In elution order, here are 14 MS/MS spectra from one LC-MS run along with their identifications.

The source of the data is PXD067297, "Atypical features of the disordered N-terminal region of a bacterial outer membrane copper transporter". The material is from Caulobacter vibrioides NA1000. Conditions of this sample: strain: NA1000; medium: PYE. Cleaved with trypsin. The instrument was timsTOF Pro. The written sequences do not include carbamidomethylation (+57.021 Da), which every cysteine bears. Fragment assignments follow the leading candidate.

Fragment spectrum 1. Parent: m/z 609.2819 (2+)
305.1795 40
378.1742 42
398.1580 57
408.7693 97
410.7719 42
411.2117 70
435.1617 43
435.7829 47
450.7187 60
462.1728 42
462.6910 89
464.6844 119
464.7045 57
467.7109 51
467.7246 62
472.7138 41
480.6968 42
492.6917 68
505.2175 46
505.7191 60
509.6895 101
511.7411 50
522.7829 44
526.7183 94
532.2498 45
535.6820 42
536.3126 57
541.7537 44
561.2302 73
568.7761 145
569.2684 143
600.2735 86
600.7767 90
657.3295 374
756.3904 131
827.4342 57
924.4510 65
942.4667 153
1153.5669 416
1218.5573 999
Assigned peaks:
y3 305.1795
y7 657.3295
y8 756.3904
y9 827.4342
y10 942.4667
b5 462.1728
b6 561.2302
y10-H2O 924.4510
precursor-H2O^2 600.2735
precursor-NH3^2 600.7767
Peptide call: M[Oxidation]GADAVSHGATGK [90%]

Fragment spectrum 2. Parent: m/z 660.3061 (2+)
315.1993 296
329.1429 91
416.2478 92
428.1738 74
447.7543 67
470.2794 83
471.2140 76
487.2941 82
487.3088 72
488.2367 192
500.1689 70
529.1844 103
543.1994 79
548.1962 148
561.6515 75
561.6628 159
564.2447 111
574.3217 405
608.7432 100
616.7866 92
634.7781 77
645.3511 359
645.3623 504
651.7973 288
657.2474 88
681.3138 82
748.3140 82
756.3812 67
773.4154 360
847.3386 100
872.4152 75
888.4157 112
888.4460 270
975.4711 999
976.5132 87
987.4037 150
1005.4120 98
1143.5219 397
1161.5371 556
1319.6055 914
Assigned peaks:
y3 315.1993
y4 416.2478
y5 487.2941
y6 574.3217
y7 645.3511
y8 773.4154
y9 888.4460
y10 975.4711
y10^2 488.2367
y12 1161.5371
y13^2 616.7866
b11 1005.4120
y8-NH3 756.3812
y12-H2O 1143.5219
b6-H2O 529.1844
b7-H2O 657.2474
b11-H2O 987.4037
precursor-NH3^2 651.7973
precursor 1319.6055
Peptide call: SAGESDQASATPAK [99%]

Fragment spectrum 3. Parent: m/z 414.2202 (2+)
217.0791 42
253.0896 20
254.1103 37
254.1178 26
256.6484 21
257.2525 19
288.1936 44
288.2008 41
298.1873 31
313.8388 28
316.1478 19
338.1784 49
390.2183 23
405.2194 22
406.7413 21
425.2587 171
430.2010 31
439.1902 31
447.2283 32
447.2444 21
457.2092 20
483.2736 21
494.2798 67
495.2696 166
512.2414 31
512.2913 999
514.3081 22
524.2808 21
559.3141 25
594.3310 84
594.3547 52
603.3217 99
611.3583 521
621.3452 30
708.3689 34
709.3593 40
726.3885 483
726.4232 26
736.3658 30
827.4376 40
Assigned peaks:
y2 288.2008
y3 425.2587
y4 512.2913
y4^2 256.6484
y5 611.3583
y6 726.3885
b2 217.0791
b3 316.1478
y4-H2O 494.2798
y5-NH3 594.3310
y6-H2O 708.3689
y6-NH3 709.3593
SHL internal 338.1784
DVSH internal 439.1902
Peptide call: TDVSHLR [99%]

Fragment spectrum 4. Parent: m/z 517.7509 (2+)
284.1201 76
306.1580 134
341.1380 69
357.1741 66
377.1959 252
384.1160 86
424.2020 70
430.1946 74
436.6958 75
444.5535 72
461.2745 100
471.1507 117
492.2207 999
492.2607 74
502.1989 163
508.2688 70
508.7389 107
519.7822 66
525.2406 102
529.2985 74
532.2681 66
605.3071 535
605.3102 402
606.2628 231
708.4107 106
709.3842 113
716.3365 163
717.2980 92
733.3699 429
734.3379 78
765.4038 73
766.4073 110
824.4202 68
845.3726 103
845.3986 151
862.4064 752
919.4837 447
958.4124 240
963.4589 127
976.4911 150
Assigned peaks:
y2 306.1580
y3 377.1959
y4 492.2207
y5 605.3071
y6 733.3699
y7 862.4064
y8 963.4589
b4 430.1946
y6-NH3 716.3365
y7-NH3 845.3726
b3-H2O 284.1201
precursor-H2O^2 508.7389
QID internal 357.1741
Peptide call: ATEQIDAMR [99%]

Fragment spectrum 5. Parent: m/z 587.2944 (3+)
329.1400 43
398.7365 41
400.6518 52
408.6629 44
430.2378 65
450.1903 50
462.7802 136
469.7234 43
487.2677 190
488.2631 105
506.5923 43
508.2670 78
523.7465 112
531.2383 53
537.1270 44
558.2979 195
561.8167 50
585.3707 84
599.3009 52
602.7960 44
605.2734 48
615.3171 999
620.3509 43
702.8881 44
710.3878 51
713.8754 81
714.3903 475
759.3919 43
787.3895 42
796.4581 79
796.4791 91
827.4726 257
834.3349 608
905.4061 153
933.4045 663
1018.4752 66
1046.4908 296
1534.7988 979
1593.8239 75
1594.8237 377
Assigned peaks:
y4 430.2378
y5 487.2677
y6 558.2979
y7 615.3171
y8 714.3903
y9 827.4726
b5 605.2734
b7 834.3349
b8 933.4045
b9 1046.4908
b9^2 523.7465
b7-H2O^2 408.6629
a8 905.4061
Peptide call: ERDGFNDVIVGAGPSAR [99%]

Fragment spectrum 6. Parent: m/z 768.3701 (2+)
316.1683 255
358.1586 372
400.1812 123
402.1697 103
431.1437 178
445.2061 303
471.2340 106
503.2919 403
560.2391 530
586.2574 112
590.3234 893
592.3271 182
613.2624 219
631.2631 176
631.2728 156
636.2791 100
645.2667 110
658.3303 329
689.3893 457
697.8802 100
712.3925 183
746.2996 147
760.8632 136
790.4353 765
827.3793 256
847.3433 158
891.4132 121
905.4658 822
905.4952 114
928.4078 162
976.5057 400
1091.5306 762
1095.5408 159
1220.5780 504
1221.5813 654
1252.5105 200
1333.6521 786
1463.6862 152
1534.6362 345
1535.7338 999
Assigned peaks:
y5 503.2919
y6 590.3234
y7 689.3893
y8 790.4353
y9 905.4658
y10 976.5057
y11 1091.5306
y12 1220.5780
y13 1333.6521
b3 316.1683
b4 445.2061
b5 560.2391
b6 631.2728
b7 746.2996
b8 847.3433
y13-H2O^2 658.3303
b6-H2O 613.2624
b9-H2O 928.4078
precursor 1535.7338
IED internal 358.1586
y12 iso1 1221.5813
Peptide call: AMIEDADTVSSLGAR [99%]

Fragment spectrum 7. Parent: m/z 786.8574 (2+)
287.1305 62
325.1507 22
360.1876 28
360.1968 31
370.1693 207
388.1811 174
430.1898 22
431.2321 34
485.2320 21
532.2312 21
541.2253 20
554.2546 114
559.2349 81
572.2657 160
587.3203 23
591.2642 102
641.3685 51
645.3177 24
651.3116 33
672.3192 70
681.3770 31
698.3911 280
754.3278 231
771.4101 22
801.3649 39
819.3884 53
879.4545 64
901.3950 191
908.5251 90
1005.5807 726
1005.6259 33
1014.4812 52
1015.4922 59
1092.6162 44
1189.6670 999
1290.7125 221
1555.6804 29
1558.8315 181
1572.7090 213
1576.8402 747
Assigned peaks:
y3 431.2321
y4 591.2642
y5 754.3278
y6 901.3950
y7 1014.4812
b5 559.2349
b6 672.3192
b7 819.3884
b5-H2O 541.2253
precursor 1572.7090
y7 iso1 1015.4922
Peptide call: LSDDQLFYCQQR [90%]

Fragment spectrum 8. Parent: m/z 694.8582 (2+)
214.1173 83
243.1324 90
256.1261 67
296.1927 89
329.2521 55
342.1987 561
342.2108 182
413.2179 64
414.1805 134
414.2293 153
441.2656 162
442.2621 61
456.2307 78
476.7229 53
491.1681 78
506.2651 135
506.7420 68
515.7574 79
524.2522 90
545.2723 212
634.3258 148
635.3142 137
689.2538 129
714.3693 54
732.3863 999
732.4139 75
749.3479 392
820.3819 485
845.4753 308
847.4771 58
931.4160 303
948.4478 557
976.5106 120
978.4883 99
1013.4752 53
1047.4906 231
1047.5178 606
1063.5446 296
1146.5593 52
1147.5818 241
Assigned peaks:
y4 506.2651
y5 634.3258
y6 749.3479
y7 820.3819
y8 948.4478
y9 1047.5178
y9^2 524.2522
b2 243.1324
b3 342.1987
b4 441.2656
y8-NH3 931.4160
y9-NH3^2 515.7574
Peptide call: ELVVQADQMDLK [99%]
Likely also present: AAALSMIPTSTGAAK, charge 2, m/z 695.37; its peaks: b3 214.1173, b6 545.2723, y8 732.3863, y10 976.5106, y11 1063.5446

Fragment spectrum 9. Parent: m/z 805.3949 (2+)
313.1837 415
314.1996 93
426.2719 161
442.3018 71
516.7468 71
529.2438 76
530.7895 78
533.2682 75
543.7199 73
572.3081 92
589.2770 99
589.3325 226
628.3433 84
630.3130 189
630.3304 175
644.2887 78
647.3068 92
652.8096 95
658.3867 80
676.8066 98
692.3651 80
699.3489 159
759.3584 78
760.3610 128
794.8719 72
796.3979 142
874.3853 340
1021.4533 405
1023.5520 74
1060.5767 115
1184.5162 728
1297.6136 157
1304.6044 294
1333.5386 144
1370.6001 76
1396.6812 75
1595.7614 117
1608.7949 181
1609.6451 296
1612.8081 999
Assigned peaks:
y4 533.2682
y5 630.3130
y6 759.3584
y7 874.3853
y8 1021.4533
y9 1184.5162
y10 1297.6136
y11 1396.6812
b3 313.1837
b4 426.2719
b5 589.3325
b5-NH3 572.3081
precursor-H2O^2 796.3979
Peptide call: NVVIYFDEPTQER [99%]

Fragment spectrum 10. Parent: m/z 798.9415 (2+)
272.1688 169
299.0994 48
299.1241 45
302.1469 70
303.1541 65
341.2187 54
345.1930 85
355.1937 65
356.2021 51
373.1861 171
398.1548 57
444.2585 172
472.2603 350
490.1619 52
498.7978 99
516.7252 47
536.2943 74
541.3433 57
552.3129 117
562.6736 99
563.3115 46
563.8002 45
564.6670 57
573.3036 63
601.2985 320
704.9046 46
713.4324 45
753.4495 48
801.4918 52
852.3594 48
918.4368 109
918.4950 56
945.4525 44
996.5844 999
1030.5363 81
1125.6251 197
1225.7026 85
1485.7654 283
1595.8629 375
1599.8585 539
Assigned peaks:
y2 272.1688
y6 713.4324
y9 996.5844
y9^2 498.7978
y10 1125.6251
y10^2 563.3115
y13^2 704.9046
b4 373.1861
b5 472.2603
b6 601.2985
a4 345.1930
a6 573.3036
QVI internal 341.2187
Peptide call: MGLAVEPVSTQVIPR [90%]

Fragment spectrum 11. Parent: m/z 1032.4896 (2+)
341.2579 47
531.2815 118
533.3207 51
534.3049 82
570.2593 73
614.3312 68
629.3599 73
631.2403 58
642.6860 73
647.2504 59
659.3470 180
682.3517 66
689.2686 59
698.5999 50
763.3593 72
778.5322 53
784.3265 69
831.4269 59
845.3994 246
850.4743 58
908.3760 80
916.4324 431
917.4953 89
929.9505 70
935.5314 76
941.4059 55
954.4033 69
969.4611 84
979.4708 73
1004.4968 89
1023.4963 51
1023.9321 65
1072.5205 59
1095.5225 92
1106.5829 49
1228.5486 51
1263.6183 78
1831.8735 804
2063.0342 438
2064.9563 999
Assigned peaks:
y5 531.2815
y8 845.3994
y12 1263.6183
y17 1831.8735
y17^2 916.4324
Peptide call: MTPDDQLSAFLGEQPATSR [90%]

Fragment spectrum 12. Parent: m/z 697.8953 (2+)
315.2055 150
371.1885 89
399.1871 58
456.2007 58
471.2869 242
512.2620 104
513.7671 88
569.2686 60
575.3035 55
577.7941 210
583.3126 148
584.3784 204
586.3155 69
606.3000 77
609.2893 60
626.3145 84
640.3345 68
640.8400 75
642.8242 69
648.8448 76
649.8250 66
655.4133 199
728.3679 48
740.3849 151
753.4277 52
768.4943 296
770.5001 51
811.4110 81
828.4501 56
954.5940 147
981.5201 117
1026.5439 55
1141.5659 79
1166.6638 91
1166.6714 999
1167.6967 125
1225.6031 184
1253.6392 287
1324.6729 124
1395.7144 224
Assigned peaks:
y3 315.2055
y5 471.2869
y6 584.3784
y7 655.4133
y8 768.4943
y10 954.5940
y12 1166.6714
b7 740.3849
b8 811.4110
b10 981.5201
b6-H2O 609.2893
PDSV internal 399.1871
Peptide call: DLPDSVLAIGVPAK [99%]

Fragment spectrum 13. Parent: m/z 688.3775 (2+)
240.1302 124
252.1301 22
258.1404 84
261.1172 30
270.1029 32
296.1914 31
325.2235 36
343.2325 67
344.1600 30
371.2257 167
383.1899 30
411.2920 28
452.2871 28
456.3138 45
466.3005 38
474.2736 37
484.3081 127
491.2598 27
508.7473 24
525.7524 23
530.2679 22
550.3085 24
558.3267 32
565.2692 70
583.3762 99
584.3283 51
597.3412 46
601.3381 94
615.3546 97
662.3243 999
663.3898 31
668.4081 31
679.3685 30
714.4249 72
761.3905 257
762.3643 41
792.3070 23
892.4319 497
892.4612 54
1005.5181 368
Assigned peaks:
y5 565.2692
y6 662.3243
y7 761.3905
y8 892.4319
y9 1005.5181
b3 258.1404
b4 371.2257
b5 484.3081
b6 615.3546
b7 714.4249
b3-H2O 240.1302
b5-H2O 466.3005
b6-H2O 597.3412
a4 343.2325
a5 456.3138
precursor-H2O^2 679.3685
Peptide call: GSLILMVPGDAFR [99%]

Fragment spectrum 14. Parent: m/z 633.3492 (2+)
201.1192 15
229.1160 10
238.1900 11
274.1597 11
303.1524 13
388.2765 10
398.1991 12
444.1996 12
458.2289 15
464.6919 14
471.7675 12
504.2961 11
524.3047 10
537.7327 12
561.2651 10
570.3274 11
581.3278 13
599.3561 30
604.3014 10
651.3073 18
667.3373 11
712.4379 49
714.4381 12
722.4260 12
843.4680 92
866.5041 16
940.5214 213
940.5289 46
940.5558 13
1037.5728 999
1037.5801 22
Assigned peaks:
y5 599.3561
y6 712.4379
y7 843.4680
y8 940.5289
y9 1037.5801
b2 229.1160
b6 667.3373
Peptide call: DLPPMLPDVLR [90%]